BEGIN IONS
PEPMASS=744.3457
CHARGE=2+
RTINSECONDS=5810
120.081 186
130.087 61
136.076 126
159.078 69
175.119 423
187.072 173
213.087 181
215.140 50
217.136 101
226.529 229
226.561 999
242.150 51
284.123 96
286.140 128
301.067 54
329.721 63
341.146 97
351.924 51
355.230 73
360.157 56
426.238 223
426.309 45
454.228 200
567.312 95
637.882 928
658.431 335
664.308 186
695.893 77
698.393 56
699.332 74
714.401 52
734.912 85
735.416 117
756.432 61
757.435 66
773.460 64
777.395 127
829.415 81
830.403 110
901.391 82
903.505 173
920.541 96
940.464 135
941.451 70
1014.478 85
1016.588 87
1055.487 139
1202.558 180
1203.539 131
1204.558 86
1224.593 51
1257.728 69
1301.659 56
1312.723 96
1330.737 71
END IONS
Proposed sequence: DAVFDYIMAEASR (prob. 99%)
Elemental formula: C65H98N16O22S | Monoisotopic mass: 1486.6762 Da | Error: +0.4 ppm | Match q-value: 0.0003
Fragment annotation:
m/z 175.12: y1
m/z 664.31: y6
m/z 777.40: y7
m/z 940.46: y8
m/z 1055.49: y9
m/z 1202.56: y10
m/z 187.07: b2
m/z 286.14: b3
m/z 159.08: a2
m/z 120.08: imm(F)
m/z 136.08: imm(Y)

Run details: This sample is of Fomitopsis pinicola origin. Enzyme used for proteolysis: trypsin. Instrument: Orbitrap Exploris 480.